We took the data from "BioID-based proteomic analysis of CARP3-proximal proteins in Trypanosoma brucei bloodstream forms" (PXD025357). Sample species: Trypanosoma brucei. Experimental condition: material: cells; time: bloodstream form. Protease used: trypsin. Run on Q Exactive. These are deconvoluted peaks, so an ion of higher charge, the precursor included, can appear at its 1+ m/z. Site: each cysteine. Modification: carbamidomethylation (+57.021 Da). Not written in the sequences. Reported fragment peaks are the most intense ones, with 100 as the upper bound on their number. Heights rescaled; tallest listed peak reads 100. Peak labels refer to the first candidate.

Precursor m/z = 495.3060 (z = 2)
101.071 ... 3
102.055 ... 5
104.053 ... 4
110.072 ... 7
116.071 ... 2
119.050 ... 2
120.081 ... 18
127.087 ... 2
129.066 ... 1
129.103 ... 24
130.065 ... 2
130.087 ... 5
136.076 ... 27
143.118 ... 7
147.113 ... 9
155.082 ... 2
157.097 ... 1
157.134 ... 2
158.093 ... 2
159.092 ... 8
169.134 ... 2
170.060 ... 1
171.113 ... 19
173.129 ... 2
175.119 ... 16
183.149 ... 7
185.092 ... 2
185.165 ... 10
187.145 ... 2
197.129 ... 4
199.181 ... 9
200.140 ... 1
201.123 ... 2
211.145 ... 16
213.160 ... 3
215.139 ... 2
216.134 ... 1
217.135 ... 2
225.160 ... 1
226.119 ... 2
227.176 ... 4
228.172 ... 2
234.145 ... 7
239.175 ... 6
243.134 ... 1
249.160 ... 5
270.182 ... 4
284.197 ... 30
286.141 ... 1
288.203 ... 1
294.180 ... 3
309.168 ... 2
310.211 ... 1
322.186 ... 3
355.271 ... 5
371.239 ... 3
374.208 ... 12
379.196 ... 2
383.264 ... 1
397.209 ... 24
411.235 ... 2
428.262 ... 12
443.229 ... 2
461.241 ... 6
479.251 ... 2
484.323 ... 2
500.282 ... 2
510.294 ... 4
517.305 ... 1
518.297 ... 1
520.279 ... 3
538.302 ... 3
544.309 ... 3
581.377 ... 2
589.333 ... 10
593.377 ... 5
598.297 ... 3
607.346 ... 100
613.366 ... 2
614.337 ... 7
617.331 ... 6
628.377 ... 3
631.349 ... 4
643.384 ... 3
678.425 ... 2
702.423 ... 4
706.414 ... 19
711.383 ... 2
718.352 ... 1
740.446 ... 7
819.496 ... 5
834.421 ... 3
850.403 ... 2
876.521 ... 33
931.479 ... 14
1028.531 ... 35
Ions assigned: y1 147.113, y2 234.145, y3 397.209, y4 510.294, y5 607.346, y6 706.414, y7 819.496, y8 876.521, b2 171.113, b3 284.197, b4 383.264, y1-H2O 129.103, y1-NH3 130.087, y2-H2O 216.134, y3-H2O 379.196, y5-H2O 589.333, a2 143.118, a4 355.271, internal-VP-CO 169.134, internal-PL-CO 183.149, internal-LV-CO 185.165, internal-VP 197.129, internal-PL 211.145, internal-LV 213.160, internal-GLV 270.182, internal-LVP 310.211, internal-PLY 374.208, internal-PLYS 461.241, imm. Y 136.076
Top candidate: IGLVPLYSK
Estimated confidence: confident
Modifications: none; Formula: C48H80N10O12; Error: +1.7 ppm; Explained intensity: 60%; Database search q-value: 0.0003; Taxon: Trypanosoma brucei; Measured neutral mass: 988.597 Da